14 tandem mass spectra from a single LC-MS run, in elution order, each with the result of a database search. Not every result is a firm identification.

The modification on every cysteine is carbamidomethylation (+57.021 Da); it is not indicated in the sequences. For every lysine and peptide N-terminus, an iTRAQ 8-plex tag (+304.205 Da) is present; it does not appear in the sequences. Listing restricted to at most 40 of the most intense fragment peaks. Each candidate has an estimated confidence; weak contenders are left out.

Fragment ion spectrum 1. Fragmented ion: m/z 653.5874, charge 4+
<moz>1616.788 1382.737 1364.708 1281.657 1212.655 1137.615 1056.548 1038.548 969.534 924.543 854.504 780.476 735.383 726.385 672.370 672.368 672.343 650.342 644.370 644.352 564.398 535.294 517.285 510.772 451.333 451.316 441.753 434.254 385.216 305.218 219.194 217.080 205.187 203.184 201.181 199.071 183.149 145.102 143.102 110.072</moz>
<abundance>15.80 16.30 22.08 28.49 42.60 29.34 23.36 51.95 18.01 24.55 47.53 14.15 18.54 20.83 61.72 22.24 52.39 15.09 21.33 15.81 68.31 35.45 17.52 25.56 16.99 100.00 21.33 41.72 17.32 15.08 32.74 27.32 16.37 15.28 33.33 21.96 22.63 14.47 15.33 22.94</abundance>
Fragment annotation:
451.316  y_1 +K
564.398  y_2 +L
780.476  y_4 +SE
924.543  y_6 +GS
434.254  b_1 +E
535.294  b_2 +T
672.368  b_3 +H
385.216  b_4 2+ +P
441.753  b_5 2+ +I
969.534  b_6 +S
1056.548  b_7 +S
1212.655  b_9 +VG
650.342  b_10 2+ +S
1616.788  b_13 +TSE
517.285  b_2-H2O
1038.548  b_7-H2O
1137.615  b_8-H2O
1281.657  b_10-H2O
1382.737  b_11-H2O
735.383  b_12-H2O 2+
644.370  a_3
199.071  int(SE-H2O)
217.080  int(SE)
110.072  immonium H
Rank 1: ETHPISSVGSTSEAGSSELK
Probability: 0.99
Close rivals: n/a
Monoisotopic mass: 2610.3598 Da; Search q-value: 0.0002; From protein: AP-4 complex subunit epsilon (Ahy_Scaffold1g107287, A0A444WV44)

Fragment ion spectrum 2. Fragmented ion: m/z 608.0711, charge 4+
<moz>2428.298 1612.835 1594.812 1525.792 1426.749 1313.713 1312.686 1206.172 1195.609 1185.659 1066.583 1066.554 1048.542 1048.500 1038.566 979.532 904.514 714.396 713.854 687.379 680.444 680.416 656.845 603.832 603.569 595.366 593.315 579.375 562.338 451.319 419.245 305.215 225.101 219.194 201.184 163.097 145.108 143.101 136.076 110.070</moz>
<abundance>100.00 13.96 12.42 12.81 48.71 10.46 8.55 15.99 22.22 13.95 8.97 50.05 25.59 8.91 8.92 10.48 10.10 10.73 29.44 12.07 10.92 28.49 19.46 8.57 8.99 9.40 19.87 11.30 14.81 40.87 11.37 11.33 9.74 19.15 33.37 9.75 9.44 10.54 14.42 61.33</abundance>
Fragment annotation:
451.319  y_1 +K
579.375  y_2 +Q
680.416  y_3 +T
904.514  y_5 +SH
979.532  b_6
1066.554  b_7 +S
1312.686  b_9 +FV
656.845  b_9 2+
1426.749  b_10 +N
1525.792  b_11 +V
1612.835  b_12 +S
687.379  b_3-NH3
1048.542  b_7-H2O
1195.609  b_8-H2O
1594.812  b_12-H2O
1038.566  a_7
603.832  precursor-NH3 4+
110.070  immonium H
Rank 1: NREFAGSFVNVSHTQK
Probability: 0.99
Close rivals: n/a
Monoisotopic mass: 2428.3073 Da; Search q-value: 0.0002

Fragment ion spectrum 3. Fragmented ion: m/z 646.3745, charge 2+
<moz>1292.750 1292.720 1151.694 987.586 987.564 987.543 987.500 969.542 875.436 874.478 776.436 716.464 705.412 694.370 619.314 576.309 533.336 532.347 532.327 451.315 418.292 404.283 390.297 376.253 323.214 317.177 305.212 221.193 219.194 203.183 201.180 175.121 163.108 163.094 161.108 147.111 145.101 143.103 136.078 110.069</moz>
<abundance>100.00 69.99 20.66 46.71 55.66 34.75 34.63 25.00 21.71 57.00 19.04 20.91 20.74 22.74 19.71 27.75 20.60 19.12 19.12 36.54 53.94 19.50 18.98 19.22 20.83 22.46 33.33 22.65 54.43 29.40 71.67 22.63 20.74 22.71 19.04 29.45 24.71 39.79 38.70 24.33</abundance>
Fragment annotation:
175.121  y_1 +R
576.309  y_6
874.478  y_9 +NIA
418.292  b_1 +L
532.347  b_2 +N
716.464  b_4 +IA
390.297  a_1
305.212  tag ion
Rank 1: LNIAAGTATR
Probability: 0.90
Close rivals: n/a
Monoisotopic mass: 1290.7563 Da; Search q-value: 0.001

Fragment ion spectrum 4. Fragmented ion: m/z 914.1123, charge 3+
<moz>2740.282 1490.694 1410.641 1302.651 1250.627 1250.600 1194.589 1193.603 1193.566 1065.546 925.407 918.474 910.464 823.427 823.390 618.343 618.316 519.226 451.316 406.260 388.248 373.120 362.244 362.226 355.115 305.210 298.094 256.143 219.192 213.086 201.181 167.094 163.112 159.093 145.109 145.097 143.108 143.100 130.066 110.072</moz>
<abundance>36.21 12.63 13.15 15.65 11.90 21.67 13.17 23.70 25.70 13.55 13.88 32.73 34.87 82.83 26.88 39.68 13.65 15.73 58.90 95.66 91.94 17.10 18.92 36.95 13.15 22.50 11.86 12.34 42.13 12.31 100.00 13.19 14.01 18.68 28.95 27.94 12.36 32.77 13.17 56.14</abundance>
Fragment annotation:
451.316  y_1 +K
823.427  y_4 +PCD
910.464  y_5 +S
1250.627  y_8 +GPW
1410.641  y_9 +C
406.260  b_1 +T
618.343  b_3 +PD
918.474  b_5 +WN
1065.546  b_6 +F
1193.603  b_8 +AG
1490.694  b_10 +HC
2740.282  precursor
373.120  int(PCD)
110.072  immonium H
159.093  immonium W
Rank 1: TPDWNFAGHCGPWSPCDK
Probability: 0.99
Close rivals: n/a
Monoisotopic mass: 2739.2784 Da; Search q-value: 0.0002; From protein: Acidic endochitinase (DS421_19g668200, A0A6B9VCC1)

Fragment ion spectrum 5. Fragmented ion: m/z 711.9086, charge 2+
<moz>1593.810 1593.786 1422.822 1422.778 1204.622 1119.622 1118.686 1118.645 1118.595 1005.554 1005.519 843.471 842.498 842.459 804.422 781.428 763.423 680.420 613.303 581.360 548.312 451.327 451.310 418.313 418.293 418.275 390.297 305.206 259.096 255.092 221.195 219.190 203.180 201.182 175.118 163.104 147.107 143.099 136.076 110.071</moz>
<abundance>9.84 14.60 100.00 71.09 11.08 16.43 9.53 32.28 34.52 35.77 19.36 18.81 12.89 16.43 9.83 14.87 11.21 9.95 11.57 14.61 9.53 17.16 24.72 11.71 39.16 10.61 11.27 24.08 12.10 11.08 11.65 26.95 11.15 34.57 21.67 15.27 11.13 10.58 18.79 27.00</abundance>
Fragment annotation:
175.118  y_1 +R
842.459  y_7
1005.519  y_8 +Y
418.293  b_1 +I
581.360  b_2 +Y
390.297  a_1
1422.822  precursor
136.076  immonium Y
Rank 1: IYPLENITR
Probability: 0.70
Close rivals: n/a

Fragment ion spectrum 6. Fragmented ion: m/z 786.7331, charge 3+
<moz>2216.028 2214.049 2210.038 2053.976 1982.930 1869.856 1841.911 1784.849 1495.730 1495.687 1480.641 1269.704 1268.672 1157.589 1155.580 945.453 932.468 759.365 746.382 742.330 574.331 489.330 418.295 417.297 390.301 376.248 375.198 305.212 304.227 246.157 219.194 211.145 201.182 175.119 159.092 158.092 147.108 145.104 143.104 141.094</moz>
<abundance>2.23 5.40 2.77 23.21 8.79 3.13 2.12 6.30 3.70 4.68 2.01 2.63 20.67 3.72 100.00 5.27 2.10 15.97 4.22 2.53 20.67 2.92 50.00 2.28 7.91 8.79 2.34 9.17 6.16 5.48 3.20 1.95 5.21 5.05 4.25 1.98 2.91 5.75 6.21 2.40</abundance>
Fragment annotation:
175.119  y_1 +R
574.331  y_5
746.382  y_7 +GD
932.468  y_8 +W
1495.730  y_12
1869.856  y_16
1982.930  y_17 +I
376.248  b_1 +A
489.330  b_2 +I
1784.849  b_13
1841.911  b_14 +G
158.092  y_1-NH3
159.092  immonium W
305.212  tag ion
Rank 1: AITSADRFEMWGDGLQTR
Probability: 0.90
Close rivals: n/a
Monoisotopic mass: 2357.1741 Da; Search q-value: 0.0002; From protein: NAD-dependent epimerase/dehydratase domain-containing protein (Ahy_A06g027525, A0A445CNY6)

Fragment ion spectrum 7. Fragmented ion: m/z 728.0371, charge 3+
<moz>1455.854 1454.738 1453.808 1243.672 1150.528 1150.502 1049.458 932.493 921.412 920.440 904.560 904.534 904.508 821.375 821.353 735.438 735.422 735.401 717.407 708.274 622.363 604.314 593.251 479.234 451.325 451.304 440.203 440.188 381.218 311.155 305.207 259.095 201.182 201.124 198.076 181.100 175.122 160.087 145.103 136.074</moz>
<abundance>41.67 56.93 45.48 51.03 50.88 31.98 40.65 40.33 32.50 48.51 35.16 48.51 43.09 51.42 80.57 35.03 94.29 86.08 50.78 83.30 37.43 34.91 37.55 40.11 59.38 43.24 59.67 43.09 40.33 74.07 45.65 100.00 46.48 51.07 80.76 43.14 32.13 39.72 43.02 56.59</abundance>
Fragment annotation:
175.122  y_1 +R
593.251  y_5
708.274  y_6 +D
821.353  y_7 +L
920.440  y_8 +V
1049.458  y_9 +E
1150.528  y_10 +T
735.422  b_4
604.314  b_3-H2O
717.407  b_4-H2O
Rank 1: ETSLPTVTEVLDDESSR
Probability: 0.99
Close rivals: n/a
Monoisotopic mass: 2181.0955 Da; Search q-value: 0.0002

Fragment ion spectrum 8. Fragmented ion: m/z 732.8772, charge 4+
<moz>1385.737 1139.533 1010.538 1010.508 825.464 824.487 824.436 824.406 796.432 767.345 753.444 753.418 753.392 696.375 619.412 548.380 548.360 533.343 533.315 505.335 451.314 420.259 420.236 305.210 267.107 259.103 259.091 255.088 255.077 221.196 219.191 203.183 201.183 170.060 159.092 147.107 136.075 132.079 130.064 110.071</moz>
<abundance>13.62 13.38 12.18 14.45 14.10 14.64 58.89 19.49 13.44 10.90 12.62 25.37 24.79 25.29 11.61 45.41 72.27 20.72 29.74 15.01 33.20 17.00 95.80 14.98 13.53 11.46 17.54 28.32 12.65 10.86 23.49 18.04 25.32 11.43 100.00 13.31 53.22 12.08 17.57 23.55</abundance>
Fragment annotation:
451.314  y_1 +K
548.380  y_2 +P
619.412  y_3 +A
1385.737  y_10
420.236  b_1 +D
533.315  b_2 +I
696.375  b_3 +Y
753.418  b_4 +G
824.436  b_5 +A
1010.538  b_6 +W
505.335  a_2
267.107  int(EH)
110.071  immonium H
136.075  immonium Y
159.092  immonium W
305.210  tag ion
Rank 1: DIYGAWEQYLGLEHTDNAPK
Probability: 0.99
Close rivals: n/a
Monoisotopic mass: 2927.4915 Da; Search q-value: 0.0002

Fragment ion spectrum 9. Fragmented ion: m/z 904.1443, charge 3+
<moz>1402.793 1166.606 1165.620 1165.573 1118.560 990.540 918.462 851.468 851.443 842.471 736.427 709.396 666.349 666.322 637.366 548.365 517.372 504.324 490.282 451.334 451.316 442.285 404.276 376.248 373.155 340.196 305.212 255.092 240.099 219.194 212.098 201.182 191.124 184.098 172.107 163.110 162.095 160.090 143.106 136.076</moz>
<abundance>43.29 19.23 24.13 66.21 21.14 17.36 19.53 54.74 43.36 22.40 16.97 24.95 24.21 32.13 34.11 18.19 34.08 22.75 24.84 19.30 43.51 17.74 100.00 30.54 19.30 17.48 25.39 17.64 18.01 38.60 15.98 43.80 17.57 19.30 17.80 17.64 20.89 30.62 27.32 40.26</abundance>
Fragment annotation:
666.349  y_5
1165.573  y_10
376.248  b_1 +A
637.366  b_3 +NF
736.427  b_4 +V
851.468  b_5 +D
Rank 1: ANFVDPLEQQVPVTSDGFWTR
Probability: 0.90
Close rivals: n/a
Monoisotopic mass: 2709.3705 Da; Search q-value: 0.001

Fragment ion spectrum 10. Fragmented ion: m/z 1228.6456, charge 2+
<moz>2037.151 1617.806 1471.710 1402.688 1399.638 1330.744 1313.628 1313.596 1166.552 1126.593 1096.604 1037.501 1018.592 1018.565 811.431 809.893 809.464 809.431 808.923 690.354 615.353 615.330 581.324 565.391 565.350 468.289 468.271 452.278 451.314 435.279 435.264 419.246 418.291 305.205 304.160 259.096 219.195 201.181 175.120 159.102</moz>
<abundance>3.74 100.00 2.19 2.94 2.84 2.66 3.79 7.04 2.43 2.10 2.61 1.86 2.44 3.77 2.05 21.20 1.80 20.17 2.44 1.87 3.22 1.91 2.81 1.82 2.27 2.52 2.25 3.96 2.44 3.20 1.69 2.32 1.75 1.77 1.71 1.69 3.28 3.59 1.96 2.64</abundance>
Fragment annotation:
451.314  y_1 +K
565.350  y_3 +GG
1330.744  y_9
468.271  b_1 +Y
615.353  b_2 +F
1126.593  b_7
Rank 1: YFPEGIDIYFENVGGK
Probability: 0.90
Close rivals: n/a
Monoisotopic mass: 2455.2885 Da; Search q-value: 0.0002

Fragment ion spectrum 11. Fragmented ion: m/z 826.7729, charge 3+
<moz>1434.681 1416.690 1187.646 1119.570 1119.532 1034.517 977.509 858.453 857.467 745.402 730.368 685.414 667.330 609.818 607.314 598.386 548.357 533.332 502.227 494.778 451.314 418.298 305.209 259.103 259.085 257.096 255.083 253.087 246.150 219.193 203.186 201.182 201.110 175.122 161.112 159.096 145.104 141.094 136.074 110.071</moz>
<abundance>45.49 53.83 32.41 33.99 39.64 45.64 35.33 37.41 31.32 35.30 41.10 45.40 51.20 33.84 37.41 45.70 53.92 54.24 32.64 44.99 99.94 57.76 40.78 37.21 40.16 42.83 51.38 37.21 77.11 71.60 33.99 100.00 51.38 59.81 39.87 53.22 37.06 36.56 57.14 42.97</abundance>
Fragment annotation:
175.122  y_1 +R
607.314  y_5
857.467  y_7 +HI
1119.570  y_9 +FD
609.818  y_10 2+ +V
418.298  b_1 +L
533.332  b_2 +D
110.071  immonium H
Rank 1: LDESINGINVFDHIEVFGR
Probability: 0.90
Close rivals: n/a
Monoisotopic mass: 2477.2857 Da; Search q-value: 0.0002

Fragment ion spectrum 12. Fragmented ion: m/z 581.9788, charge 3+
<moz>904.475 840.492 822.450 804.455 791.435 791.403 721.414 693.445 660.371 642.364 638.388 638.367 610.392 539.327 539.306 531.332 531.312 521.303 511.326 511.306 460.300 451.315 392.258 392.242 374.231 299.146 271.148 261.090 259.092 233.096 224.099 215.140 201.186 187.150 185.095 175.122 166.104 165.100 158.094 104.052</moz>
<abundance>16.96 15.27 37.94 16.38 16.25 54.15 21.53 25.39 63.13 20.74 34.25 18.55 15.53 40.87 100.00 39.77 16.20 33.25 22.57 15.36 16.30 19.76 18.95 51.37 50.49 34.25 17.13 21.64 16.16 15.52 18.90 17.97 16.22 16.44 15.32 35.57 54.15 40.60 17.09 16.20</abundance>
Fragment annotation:
175.122  y_1 +R
531.332  y_5
660.371  y_6 +E
791.403  y_7 +M
904.475  y_8 +L
392.242  b_1 +S
539.306  b_2 +F
638.388  b_3 +V
840.492  b_5 +TT
158.094  y_1-NH3
642.364  y_6-H2O
521.303  b_2-H2O
721.414  b_4-H2O
822.450  b_5-H2O
511.326  a_2
610.392  a_3
215.140  int(TL)
233.096  int(ME-CO)
261.090  int(ME)
104.052  immonium M
Rank 1: SFVTTLMEAATLR
Probability: 0.99
Close rivals: n/a
Monoisotopic mass: 1742.9544 Da; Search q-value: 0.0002; From protein: Patellin-6 (Ahy_A02g006524, A0A445EAN9)

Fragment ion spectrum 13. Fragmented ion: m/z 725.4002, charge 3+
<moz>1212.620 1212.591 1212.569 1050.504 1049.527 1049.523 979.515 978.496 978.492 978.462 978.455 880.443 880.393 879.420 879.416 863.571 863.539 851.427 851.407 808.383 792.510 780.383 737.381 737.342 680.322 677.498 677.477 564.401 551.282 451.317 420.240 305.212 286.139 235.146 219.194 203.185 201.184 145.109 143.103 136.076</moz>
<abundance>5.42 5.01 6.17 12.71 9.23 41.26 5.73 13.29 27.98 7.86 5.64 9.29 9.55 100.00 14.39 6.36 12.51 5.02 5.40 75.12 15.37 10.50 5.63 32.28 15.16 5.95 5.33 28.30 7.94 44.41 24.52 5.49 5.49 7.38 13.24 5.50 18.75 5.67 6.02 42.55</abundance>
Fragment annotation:
451.317  y_1 +K
564.401  y_2 +L
677.477  y_3 +L
792.510  y_4 +D
863.539  y_5 +A
420.240  b_1 +D
551.282  b_2 +M
680.322  b_3 +E
737.342  b_4 +G
808.383  b_5 +A
879.420  b_6 +A
978.492  b_7 +V
1049.523  b_8 +A
1212.591  b_9 +Y
780.383  a_5
851.427  a_6
286.139  int(VAD)
136.076  immonium Y
305.212  tag ion
Rank 1: DMEGAAVAYVADLLK
Probability: 0.99
Close rivals: n/a
Monoisotopic mass: 2173.1914 Da; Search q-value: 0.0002

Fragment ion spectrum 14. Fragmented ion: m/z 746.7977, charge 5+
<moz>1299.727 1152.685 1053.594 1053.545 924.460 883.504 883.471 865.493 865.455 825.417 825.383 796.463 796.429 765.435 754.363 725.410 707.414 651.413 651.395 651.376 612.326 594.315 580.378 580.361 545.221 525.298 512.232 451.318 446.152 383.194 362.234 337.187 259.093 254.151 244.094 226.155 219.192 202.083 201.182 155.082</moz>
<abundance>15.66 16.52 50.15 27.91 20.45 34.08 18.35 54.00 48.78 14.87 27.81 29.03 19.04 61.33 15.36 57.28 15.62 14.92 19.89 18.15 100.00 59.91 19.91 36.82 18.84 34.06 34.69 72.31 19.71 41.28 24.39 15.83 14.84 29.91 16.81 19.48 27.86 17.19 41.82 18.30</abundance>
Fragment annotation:
451.318  y_1 +K
580.361  y_2 +E
651.395  y_3 +A
765.435  y_4 +N
362.234  b_1 +G
525.298  b_2 +Y
612.326  b_3 +S
725.410  b_4 +I
796.463  b_5 +A
883.471  b_6 +S
1053.594  b_8 +LG
1299.727  b_10 +VF
594.315  b_3-H2O
707.414  b_4-H2O
155.082  int(PG)
202.083  int(SN)
244.094  int(NE)
254.151  int(PGV)
259.093  int(EE)
383.194  int(PGVE)
446.152  int(SNED)
512.232  int(PGVEE)
Rank 1: GYSIASLGVFPGVEELEAVVSNEDVVNAEK
Probability: 0.90
Close rivals: n/a
Monoisotopic mass: 3728.9610 Da; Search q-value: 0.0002

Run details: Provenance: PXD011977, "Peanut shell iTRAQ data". The sample is from Arachis hypogaea. Recorded for this sample: run type: fraction series; material: shell; extract: high-pH reversed-phase peptide fraction; itraq channels: mixed treatment conditions. The digesting enzyme was trypsin. Measurements were performed with TripleTOF 5600 as the instrument.